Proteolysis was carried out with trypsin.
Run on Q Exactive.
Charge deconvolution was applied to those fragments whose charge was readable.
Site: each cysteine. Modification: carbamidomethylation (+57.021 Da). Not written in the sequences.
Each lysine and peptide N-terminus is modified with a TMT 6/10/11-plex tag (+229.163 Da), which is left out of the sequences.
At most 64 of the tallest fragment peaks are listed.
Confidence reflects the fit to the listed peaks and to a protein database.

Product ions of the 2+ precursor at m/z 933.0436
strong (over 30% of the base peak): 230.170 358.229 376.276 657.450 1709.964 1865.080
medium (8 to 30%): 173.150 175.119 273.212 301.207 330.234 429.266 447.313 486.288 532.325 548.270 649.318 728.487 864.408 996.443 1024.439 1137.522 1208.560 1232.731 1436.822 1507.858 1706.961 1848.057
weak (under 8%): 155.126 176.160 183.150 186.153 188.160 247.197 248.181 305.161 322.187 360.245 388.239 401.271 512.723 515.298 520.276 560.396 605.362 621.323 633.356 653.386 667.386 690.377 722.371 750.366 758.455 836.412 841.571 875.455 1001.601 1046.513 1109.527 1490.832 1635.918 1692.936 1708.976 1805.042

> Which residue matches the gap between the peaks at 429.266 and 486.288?
That is a gap of 57.022, so it matches glycine (G) (residue mass 57.021).

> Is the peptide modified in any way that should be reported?
No, none.

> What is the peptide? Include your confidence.
#1 QAGFGGQTKPIFR	99%

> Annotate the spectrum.
whole tag 230.170
precursor 1865.080
b1 358.229
a1 330.234
y12 1507.858
y1 175.119
y4 532.325
b2 429.266
y11 1436.822
b3 486.288
y9 1232.731
b9^2+ 667.386
a4 605.362
b4 633.356
b7 875.455
a2 401.271
b5 690.377
y2 322.187
y2-NH3 305.161
y4-NH3 515.298
y12-NH3 1490.832

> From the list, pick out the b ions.
b1, b2, b3, b4, b5, b7 and b9.

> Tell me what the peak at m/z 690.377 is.
The ion b5 accounts for m/z 690.377: the first 5 residues (QAGFG), charge 1+.

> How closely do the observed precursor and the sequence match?
The mass error is +0.1 ppm, as the calculated m/z is 933.0435.

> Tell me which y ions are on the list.
y1, y2, y4, y9, y11 and y12.